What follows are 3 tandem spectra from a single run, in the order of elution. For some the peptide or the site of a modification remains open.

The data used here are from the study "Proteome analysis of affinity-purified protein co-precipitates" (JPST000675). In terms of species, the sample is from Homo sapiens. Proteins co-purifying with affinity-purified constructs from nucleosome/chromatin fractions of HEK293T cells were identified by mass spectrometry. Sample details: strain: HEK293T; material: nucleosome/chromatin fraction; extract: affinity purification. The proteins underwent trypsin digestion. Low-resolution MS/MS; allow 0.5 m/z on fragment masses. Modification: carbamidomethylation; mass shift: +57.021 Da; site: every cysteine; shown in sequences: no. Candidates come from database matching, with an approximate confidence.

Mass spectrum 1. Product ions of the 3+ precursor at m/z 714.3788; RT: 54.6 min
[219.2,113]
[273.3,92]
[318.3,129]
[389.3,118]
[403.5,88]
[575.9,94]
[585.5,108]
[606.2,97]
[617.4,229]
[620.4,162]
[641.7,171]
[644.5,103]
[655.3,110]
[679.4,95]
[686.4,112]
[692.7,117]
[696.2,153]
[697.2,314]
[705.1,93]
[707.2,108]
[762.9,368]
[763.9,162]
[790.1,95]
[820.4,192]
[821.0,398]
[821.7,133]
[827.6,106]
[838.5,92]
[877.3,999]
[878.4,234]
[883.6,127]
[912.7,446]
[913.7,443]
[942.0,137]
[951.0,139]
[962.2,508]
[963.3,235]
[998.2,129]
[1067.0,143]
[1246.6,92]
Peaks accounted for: y7 = 838.5; y11++ = 655.3; y13++ = 762.9; y14++ = 820.4; y15++ = 877.3; y16++ = 912.7; y17++ = 962.2; y17+++ = 641.7; b2 = 219.2; b3 = 318.3; b4 = 389.3; b6 = 617.4; b7-H2O = 686.4
Proposed sequence: FAVALDSEQNN(deam)IHVKDIVK
Estimated probability: 55%
Other contenders: FAVALDSEQN(deam)NIHVKDIVK, probability 35%
The site of the modification is ambiguous.

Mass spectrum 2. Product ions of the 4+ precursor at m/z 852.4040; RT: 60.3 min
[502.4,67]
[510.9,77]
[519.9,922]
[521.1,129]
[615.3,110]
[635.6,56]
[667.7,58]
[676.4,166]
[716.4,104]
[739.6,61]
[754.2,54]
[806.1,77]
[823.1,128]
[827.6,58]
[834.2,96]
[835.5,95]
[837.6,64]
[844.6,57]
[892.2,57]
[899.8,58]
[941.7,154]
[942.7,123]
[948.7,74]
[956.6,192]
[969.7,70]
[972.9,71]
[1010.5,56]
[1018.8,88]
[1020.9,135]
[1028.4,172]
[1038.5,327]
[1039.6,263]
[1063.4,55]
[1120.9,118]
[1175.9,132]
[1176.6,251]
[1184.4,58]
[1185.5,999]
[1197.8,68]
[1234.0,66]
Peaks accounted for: y4 = 502.4; y5 = 615.3; y6 = 716.4; y8 = 941.7; y9 = 1038.5; y9++ = 519.9; y17++ = 892.2; b15++ = 899.8; b16++ = 956.6; b18++ = 1028.4; b20++ = 1120.9; b21-H2O++ = 1175.9; y9 M+1 = 1039.6
Proposed sequence: TYEQIKVDEN(deam)ENCSSLGSPSEPPQTLDLVR
Estimated probability: 30%
Other contenders: TYEQIKVDENEN(deam)CSSLGSPSEPPQTLDLVR, probability 30%; TYEQ(deam)IKVDENENCSSLGSPSEPPQTLDLVR, probability 15%; other, probability 25%
The site of the modification is ambiguous.

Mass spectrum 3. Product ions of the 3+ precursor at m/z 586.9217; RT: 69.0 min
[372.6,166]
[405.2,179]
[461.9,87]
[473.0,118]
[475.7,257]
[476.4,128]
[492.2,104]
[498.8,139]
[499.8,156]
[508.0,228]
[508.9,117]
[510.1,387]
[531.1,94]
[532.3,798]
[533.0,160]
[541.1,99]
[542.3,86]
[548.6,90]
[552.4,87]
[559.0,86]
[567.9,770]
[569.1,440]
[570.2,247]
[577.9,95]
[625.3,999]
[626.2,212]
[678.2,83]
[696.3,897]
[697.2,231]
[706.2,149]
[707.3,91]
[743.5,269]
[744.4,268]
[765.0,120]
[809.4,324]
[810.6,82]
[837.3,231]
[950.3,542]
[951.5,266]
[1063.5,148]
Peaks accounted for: y4 = 510.1; y5 = 625.3; y6 = 696.3; y7 = 809.4; y7++ = 405.2; y8++ = 461.9; y13++ = 765.0; b6 = 706.2; b7 = 837.3; b8 = 950.3; b8++ = 475.7; b9 = 1063.5; b9++ = 532.3; b10++ = 567.9; y4-H2O = 492.2; b10-H2O++ = 559.0; a6 or y6-H2O = 678.2; y5 M+1 = 626.2; y6 M+1 = 697.2; y7 M+1 = 810.6; b8 M+1 = 951.5
Proposed sequence: MVEDACMLLADYN(deam)GR
Estimated probability: 90%
Elemental formula: C72H115N19O26S3; Theoretical neutral mass: 1757.7423 Da; Matched intensity: 69%